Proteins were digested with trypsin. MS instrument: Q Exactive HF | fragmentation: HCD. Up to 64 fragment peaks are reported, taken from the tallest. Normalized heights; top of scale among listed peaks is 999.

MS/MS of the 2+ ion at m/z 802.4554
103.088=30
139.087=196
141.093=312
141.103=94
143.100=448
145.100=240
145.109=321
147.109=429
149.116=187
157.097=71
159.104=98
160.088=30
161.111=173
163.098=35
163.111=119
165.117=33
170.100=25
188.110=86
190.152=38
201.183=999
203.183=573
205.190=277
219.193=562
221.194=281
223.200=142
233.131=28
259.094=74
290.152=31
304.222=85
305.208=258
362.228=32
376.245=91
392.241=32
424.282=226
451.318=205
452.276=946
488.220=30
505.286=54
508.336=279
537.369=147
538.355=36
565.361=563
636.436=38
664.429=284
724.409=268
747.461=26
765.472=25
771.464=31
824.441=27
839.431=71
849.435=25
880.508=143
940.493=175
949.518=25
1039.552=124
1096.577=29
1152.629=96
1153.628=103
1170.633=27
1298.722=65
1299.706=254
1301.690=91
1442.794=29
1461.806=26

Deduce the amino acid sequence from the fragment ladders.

Neutral precursor mass: 1602.896 Da, from m/z 802.4554 at charge 2+.

y series, read from the C-terminus, starting from water plus a proton (19.018):
y1 451.318: +432.300 = K(+304.21)
y2 508.336: +57.018 = G
y4 724.409: +216.073 = a gap that could be D + T, or E + S
y5 839.431: +115.022 = D
y6 940.493: +101.062 = T
y7 1039.552: +99.059 = V
y8 1152.629: +113.077 = L/I
Difference between MH+ and the last y ion: 451.27 = F with the terminal +304.21

b ladder (N-terminus first), start = proton (1.007):
b1 452.276: +451.269 = F with the terminal +304.21
b2 565.361: +113.085 = L/I
b3 664.429: +99.068 = V
b4 765.472: +101.043 = T
b5 880.508: +115.036 = D
b7 1096.577: +216.069 = a gap that could be D + T, or E + S
Gap from the last b ion to MH+ - H2O: 489.32 = a gap that could be G + K(+304.21)

That gives (+304.21)-FLVTD[216.069 Da]GK(+304.21); these steps do not settle the rest. Each L may be isoleucine.

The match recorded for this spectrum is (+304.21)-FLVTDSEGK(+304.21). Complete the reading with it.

216.069 Da is SE, whose residues add up to 216.075.
Total: 1602.908 Da calculated, 1602.896 Da from the precursor.

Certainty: 0.99
Annotation:
mz,ion
305.208,intact tag
424.282,a1
451.318,y1
452.276,b1
508.336,y2
537.369,a2
565.361,b2
636.436,a3
664.429,b3
724.409,y4
747.461,b4-H2O
765.472,b4
839.431,y5
880.508,b5
940.493,y6
949.518,b6-H2O
1039.552,y7
1096.577,b7
1152.629,y8
1153.628,y8+i